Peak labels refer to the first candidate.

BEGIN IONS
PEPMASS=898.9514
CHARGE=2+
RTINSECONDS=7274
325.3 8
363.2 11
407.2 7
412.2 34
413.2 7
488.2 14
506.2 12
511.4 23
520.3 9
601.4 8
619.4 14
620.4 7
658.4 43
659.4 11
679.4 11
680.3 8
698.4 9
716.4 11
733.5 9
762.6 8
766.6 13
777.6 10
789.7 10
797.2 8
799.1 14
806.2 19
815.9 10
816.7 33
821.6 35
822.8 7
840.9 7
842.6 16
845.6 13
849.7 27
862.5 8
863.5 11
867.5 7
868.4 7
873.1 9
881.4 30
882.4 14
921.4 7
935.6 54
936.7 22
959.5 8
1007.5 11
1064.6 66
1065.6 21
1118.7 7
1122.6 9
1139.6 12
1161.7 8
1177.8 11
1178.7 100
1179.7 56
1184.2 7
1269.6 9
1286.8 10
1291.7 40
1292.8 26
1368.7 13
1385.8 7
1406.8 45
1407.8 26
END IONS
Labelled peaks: 325.3 y3 +GLK(+8.01); 412.2 y4 +S; 511.4 y5 +V; 658.4 y6 +F; 821.6 y7 +Y; 935.6 y8 +N; 1064.6 y9 +E; 1178.7 y10 +N; 1291.7 y11 +L; 1406.8 y12 +D; 777.6 y13 2+ +F; 806.2 y14 2+ +G; 849.7 y15 2+ +S; 506.2 b5; 619.4 b6 +L; 733.5 b7 +N; 862.5 b8 +E; 1139.6 b10 +NY; 1385.8 b12 +FV; 488.2 b5-H2O; 601.4 b6-H2O; 716.4 b7-NH3; 959.5 b9-NH3; 1122.6 b10-NH3; 1269.6 b11-NH3; 1368.7 b12-NH3; 363.2 a4; 413.2 y4 iso1; 620.4 b6 iso1; 659.4 y6 iso1; 936.7 y8 iso1; 1065.6 y9 iso1; 1179.7 y10 iso1; 1292.8 y11 iso1; 1407.8 y12 iso1
Interpretation: VSGFDLNENYFVSGLK(+8.01) - 99%
Modified residues: a heavy SILAC label on K16; Mass error: +0.6 ppm; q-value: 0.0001; Residues whose order the peaks leave open: G14-K16

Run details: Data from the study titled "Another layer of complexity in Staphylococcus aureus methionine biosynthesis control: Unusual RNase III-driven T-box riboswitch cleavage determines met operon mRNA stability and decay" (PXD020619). Derived from Staphylococcus aureus subsp. aureus str. Newman. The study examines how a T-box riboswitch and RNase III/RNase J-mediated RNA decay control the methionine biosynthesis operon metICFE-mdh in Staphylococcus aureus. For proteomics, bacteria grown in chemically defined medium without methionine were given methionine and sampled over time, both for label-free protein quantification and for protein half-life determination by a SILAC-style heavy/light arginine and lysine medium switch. The digesting enzyme was trypsin. Peptides were fragmented with CID. Fragment m/z values are accurate only to about 0.5.